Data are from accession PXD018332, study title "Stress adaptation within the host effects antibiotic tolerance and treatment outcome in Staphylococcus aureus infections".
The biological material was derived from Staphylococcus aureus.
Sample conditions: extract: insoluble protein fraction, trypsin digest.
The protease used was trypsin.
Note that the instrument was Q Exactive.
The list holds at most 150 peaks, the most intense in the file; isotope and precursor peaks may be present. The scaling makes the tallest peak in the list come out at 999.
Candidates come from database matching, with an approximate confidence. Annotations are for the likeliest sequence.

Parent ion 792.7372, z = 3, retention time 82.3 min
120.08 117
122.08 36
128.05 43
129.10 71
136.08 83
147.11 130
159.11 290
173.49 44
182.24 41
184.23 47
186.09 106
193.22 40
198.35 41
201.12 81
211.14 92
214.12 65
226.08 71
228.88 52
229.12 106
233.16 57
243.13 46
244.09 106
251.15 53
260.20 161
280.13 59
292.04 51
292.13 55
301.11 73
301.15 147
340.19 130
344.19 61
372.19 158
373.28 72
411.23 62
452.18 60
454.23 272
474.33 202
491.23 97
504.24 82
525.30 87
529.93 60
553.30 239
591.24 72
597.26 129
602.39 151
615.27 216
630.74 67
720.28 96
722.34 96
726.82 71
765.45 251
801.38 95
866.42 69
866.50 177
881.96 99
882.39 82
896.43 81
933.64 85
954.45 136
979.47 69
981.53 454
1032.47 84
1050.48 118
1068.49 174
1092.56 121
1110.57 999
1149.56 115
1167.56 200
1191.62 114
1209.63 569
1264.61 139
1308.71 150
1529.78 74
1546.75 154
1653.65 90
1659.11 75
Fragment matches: 147.11 y1+, 260.20 y2+, 373.28 y3+, 474.33 y4+, 602.39 y5+, 765.45 y6+, 866.50 y7+, 981.53 y8+, 1110.57 y9+, 1209.63 y10+, 1308.71 y11+, 301.15 b3+, 372.19 b4+, 615.27 b6+, 954.45 b9+, 1068.49 b10+, 1167.56 b11+, 129.10 y1-H2O+, 1092.56 y9-H2O+, 1191.62 y10-H2O+, 597.26 b6-H2O+, 1050.48 b10-H2O+, 1149.56 b11-H2O+, 159.11 a2+, 344.19 a4+, 186.09 int. NA, 201.12 int. VE-CO, 211.14 int. PL, 214.12 int. VN, 229.12 int. VE, 243.13 int. LE, 244.09 int. DQ, 292.13 int. YQ, 301.11 int. NAD, 340.19 int. PLE, 454.23 int. DQPL, 553.30 int. PLENV, 136.08 Imm-Y
Top candidate: SVNADQPLENVVEDTYQTIIK [almost certain]
PTMs: none | Chemical formula: C103H166N26O38 | Monoisotopic mass: 2375.1856 Da | Precursor mass error: +1.7 ppm | Intensity explained: 71% | Bond coverage: 15 of 20 | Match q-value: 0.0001 | Protein's organism: Staphylococcus aureus | Measured neutral mass: 2375.190 Da | Residues the ladder does not order: S1-N3, D5-Q6, P7-E9